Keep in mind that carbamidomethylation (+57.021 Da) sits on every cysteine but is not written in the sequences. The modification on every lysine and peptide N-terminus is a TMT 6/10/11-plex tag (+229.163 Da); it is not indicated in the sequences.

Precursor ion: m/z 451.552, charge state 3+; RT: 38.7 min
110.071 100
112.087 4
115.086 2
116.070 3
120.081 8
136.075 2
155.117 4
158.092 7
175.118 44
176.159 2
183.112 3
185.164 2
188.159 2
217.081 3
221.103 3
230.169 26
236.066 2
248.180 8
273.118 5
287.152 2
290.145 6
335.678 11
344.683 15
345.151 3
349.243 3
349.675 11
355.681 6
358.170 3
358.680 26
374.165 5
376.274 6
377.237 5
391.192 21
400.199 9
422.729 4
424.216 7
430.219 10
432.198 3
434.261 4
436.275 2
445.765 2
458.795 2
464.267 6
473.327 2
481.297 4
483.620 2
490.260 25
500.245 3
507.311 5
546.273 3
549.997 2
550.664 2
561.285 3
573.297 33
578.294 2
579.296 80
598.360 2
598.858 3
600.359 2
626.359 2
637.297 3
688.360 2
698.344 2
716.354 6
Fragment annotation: y1 +R (175.118), y2 +D (290.145), y3 +T (391.192), y4 +V (490.260), y5 +M[Oxidation] (637.297), b1 +F (377.237), b2 +S (464.267), b3 +D (579.296), b4 +H (716.354), b4^2 (358.680), b5^2 +M[Oxidation] (432.198), y1-NH3 (158.092), y2-NH3 (273.118), y3-NH3 (374.165), y5-CH4SO (573.297), b3-H2O (561.285), b4-H2O (698.344), b4-H2O^2 (349.675), a1 (349.243), a2 (436.275), a4 (688.360), precursor-CH4SO^3 (430.219), int. TD (217.081), H immonium (110.071), R-NH3 immonium (112.087), F immonium (120.081), tag ion (230.169)
Putative peptide: FSDHM[Oxidation]VTDR, probability 99%
Mods: oxidation on M5 | Monoisotopic mass: 1351.6393 Da | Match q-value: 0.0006 | Protein match: GTPase IMAP family member 8 (Gimap8, Q75N62) | Species: Mus musculus | Residues whose order the peaks leave open: none

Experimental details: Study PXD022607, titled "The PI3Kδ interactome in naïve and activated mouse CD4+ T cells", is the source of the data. Biological source: Mus musculus. Sample details: material: CD4+ T cell blasts; extract: streptavidin affinity purification; mixed: p110δ-AviTag vs control pull-down, unstimulated vs TCR-stimulated. Protease for the digest: trypsin. The spectra come from Q Exactive Plus, and fragmentation was by HCD.